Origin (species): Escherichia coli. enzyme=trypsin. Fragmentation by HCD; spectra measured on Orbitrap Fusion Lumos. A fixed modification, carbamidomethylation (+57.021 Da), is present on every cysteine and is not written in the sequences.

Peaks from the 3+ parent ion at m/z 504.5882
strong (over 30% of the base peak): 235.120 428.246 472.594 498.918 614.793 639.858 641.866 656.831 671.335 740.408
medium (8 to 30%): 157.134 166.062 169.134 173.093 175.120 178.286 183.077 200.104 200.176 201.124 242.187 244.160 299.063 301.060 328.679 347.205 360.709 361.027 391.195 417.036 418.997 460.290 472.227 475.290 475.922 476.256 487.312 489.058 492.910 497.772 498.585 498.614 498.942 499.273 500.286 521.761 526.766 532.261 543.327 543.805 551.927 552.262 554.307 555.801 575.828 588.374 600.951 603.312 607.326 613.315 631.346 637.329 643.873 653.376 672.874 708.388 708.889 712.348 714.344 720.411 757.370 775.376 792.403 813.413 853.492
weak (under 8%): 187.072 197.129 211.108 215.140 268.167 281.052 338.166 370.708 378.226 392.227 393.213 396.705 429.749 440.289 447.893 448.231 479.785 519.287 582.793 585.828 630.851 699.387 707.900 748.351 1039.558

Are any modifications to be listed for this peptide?
No.

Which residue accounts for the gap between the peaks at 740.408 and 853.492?
Here the gap is 113.084, a match for leucine or isoleucine (L/I) with its residue mass of 113.084.

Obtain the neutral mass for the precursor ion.
The calculation (m/z − 1.00728) × 3 returns 1510.743 Da.

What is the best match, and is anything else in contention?
AQSDADALSVHLER
Conf.: secure

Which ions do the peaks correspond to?
175.120: y1 | 183.077: b2-NH3 | 200.104: b2 | 370.708: y6^2+ | 498.585: prec-H2O^3+ | 498.918: prec-NH3^3+ | 554.307: y4 | 555.801: y10^2+ | 613.315: y11^2+ | 653.376: y5 | 656.831: y12^2+ | 712.348: y13-NH3^2+ | 740.408: y6 | 853.492: y7 | 1039.558: y9
Probable co-eluting peptide: QTHQTPVIM(ox)LTAR (3+), giving 347.205: y3 | 460.290: y4 | 607.326: y5 | 720.411: y6 | 792.403: b7